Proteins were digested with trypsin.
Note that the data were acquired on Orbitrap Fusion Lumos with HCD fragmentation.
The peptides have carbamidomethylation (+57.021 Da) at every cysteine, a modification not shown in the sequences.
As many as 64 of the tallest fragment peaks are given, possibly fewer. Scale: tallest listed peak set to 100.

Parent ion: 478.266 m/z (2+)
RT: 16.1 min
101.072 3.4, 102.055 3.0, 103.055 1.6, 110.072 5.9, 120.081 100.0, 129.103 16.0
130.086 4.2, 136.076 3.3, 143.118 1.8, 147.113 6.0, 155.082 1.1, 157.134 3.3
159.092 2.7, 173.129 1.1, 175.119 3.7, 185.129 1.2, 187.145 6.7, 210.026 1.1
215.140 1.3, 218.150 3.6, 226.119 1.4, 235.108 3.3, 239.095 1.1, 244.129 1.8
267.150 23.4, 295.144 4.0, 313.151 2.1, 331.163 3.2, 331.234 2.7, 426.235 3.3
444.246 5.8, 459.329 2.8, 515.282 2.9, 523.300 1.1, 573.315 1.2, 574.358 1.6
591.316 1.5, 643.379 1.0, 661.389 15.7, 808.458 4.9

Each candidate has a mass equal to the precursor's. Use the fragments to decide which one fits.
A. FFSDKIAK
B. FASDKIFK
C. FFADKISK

Selected: A, FFSDKIAK. Matched b and y ion counts: 9 for A, 2 for B and 4 for C.

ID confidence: 99%
Peak labels: Imm-F at 120.081; y1-H2O at 129.103; y1-NH3 at 130.086; y1 at 147.113; int. IA-CO at 157.134; int. IA at 185.129; y2 at 218.150; int. FS at 235.108; int. DK at 244.129; a2 at 267.150; b2 at 295.144; b5²⁺ at 313.151; int. SDK at 331.163; y3 at 331.234; int. SDKI at 444.246; y4 at 459.329; y5 at 574.358; y6-H2O at 643.379; y6 at 661.389; y7 at 808.458